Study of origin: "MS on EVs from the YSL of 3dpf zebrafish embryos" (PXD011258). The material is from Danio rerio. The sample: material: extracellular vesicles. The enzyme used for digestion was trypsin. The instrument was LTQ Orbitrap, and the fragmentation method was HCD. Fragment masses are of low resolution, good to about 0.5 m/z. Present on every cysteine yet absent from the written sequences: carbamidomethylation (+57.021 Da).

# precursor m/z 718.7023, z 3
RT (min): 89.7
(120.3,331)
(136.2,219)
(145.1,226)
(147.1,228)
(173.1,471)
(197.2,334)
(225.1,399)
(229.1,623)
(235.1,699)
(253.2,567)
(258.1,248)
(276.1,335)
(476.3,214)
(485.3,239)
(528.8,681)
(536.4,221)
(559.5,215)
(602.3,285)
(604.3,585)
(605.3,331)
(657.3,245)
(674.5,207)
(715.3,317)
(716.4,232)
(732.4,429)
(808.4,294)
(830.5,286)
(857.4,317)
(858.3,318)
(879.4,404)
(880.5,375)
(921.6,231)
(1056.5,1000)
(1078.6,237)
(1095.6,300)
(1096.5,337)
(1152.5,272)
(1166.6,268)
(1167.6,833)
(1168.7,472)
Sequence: TALSSQSISLADTFQGATVEK 0.90
Modified residues: none | Error: -0.1 ppm | Backbone bonds with an ion: 9 of 20
Peak labels: 145.1 (a2), 147.1 (y1), 173.1 (b2), 258.1 (a3 or y2-H2O), 276.1 (y2), 476.3 (y4), 604.3 (y6), 657.3 (b7-H2O), 732.4 (y7), 857.4 (b9-H2O), 879.4 (y8), 1095.6 (y10), 1166.6 (y11)